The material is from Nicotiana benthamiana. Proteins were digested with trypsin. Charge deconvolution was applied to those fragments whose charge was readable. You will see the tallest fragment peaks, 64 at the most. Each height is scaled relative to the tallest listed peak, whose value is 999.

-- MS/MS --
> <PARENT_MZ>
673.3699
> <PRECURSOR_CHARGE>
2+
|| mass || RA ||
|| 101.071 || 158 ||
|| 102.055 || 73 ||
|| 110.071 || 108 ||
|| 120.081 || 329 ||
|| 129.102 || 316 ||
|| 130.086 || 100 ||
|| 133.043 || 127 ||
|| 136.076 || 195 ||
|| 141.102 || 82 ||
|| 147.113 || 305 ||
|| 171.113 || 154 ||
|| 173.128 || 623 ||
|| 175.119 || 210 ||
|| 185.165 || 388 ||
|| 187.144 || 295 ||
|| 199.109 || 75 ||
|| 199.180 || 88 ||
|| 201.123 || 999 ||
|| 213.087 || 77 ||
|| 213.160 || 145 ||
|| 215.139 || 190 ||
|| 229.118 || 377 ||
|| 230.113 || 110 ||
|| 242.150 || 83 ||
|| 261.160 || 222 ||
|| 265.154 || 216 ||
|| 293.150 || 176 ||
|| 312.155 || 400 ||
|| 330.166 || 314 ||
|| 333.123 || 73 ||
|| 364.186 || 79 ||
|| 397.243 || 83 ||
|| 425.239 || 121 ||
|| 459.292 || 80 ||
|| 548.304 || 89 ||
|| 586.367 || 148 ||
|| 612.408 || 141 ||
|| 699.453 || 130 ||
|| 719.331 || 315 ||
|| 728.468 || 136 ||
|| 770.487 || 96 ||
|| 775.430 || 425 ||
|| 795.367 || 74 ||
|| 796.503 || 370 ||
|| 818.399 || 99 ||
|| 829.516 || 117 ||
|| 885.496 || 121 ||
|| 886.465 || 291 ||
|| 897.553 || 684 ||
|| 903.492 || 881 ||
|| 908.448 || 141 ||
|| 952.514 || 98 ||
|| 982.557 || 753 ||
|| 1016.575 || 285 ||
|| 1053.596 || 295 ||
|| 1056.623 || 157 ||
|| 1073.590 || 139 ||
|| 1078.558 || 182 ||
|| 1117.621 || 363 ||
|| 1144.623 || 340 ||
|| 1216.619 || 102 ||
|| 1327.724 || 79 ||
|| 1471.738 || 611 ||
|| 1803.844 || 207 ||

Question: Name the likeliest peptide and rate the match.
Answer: DITIQNLNSSIK
Certainty: confident

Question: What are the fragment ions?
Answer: 201.123 (a2); 903.492 (y8); 775.430 (y7); 312.155 (b3-H2O); 229.118 (b2); 1117.621 (y10); 129.102 (y1-H2O); 330.166 (b3); 147.113 (y1); 886.465 (y8-NH3); 1016.575 (y9); 101.071 (immonium Q); 425.239 (b4-H2O); 130.086 (y1-NH3); 548.304 (y5)

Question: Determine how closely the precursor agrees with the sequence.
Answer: The computed m/z is 673.3697; the error is therefore +0.3 ppm.

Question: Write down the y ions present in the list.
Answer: y1, y5, y7, y8, y9 and y10.